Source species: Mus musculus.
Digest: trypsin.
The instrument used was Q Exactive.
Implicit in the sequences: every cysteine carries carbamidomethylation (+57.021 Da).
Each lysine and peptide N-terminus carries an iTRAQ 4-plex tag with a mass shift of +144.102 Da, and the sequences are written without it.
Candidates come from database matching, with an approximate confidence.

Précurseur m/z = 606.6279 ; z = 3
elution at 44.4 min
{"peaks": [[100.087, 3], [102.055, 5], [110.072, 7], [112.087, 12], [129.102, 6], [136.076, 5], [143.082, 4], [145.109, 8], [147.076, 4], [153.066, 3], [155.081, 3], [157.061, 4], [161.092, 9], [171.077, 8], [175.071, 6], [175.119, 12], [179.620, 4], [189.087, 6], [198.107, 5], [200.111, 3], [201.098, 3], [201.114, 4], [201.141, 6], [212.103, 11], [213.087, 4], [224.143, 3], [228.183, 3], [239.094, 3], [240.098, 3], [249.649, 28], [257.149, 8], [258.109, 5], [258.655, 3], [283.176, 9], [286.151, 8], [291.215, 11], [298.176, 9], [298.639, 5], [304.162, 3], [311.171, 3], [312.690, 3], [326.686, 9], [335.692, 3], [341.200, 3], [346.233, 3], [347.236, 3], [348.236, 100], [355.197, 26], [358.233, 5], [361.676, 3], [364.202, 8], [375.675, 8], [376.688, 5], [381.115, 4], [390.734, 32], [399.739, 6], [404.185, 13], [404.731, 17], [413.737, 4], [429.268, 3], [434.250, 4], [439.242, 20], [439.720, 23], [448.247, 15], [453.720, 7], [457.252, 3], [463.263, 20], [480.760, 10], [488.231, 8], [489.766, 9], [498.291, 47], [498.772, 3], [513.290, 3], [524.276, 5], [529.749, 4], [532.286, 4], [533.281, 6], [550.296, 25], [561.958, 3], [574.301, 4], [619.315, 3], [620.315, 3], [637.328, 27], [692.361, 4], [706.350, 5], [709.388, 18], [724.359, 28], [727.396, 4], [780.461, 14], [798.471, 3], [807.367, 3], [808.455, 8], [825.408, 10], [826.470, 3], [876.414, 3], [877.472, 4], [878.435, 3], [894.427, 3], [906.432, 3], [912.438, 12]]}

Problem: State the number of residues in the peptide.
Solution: A total of 16 residues.

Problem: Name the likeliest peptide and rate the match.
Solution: GRAS(+79.97)PGGVSTSSSDGK
Estimated probability: 99%

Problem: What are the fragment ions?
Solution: 291.22 y1 | 348.24 y2 | 463.26 y3 | 550.30 y4 | 637.33 y5 | 724.36 y6 | 825.41 y7 | 912.44 y8 | 358.23 b2 | 179.62 b2^2+ | 429.27 b3 | 298.64 b4^2+ | 375.68 b6^2+ | 807.37 b7 | 404.19 b7^2+ | 906.43 b8 | 453.72 b8^2+ | 532.29 y4-H2O | 619.32 y5-H2O | 706.35 y6-H2O | 894.43 y8-H2O | 498.29 b4-H3PO4 | 249.65 b4-H3PO4^2+ | 298.18 b5-H3PO4^2+ | 326.69 b6-H3PO4^2+ | 709.39 b7-H3PO4 | 355.20 b7-H3PO4^2+ | 808.46 b8-H3PO4 | 404.73 b8-H3PO4^2+ | 448.25 b9-H3PO4^2+ | 488.23 b9-H2O^2+ | 498.77 b10-H3PO4^2+ | 878.44 a8 | 147.08 internal SS-CO | 155.08 internal PG | 157.06 internal SS-H2O | 161.09 internal ST-CO | 171.08 internal ST-H2O | 175.07 internal SS | 189.09 internal ST | 212.10 internal PGG | 311.17 internal PGGV | 112.09 immonium R-NH3 | 145.11 intact tag

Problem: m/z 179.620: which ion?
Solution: The ion observed at m/z 179.620 is b2^2+. It represents the first 2 residues (GR), charge 2+.